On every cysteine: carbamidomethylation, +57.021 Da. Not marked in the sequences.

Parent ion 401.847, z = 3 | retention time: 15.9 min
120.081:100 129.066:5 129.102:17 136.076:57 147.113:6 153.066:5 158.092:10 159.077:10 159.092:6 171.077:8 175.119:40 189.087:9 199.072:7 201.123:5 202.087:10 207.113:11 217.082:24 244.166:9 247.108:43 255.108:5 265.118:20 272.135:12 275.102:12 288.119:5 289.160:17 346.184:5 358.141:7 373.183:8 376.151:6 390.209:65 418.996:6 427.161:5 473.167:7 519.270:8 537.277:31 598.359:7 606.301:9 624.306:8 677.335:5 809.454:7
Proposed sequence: EYTDASFTNR (confidence 99%)
Elemental formula: C51H74N14O20
Matched intensity: 73%
Cleavages seen: 5 of 9
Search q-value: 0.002
Residues whose order the peaks leave open: E1-A5
Ion assignments:
  120.081 immonium F
  136.076 immonium Y
  158.092 y1-NH3
  159.077 int. AS
  175.119 y1
  189.087 int. TD-CO
  199.072 int. TD-H2O
  217.082 int. TD
  265.118 a2
  272.135 y2-NH3
  275.102 b2-H2O
  288.119 int. TDA
  289.160 y2
  373.183 y3-NH3
  376.151 b3-H2O
  390.209 y3
  519.270 y4-H2O
  537.277 y4
  606.301 y5-H2O
  624.306 y5
  677.335 y6-H2O

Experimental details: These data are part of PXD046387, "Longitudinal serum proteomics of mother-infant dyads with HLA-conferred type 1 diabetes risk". In terms of species, the sample is from Homo sapiens. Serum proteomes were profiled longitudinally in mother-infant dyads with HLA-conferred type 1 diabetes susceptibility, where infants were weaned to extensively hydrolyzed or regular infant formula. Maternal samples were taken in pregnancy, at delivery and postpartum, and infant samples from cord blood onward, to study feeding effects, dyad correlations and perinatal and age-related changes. Sample details: material: serum; clinical group: HLA-conferred type 1 diabetes risk; time: time of delivery. Digestion: trypsin. Data were collected with HCD fragmentation on Q Exactive HF.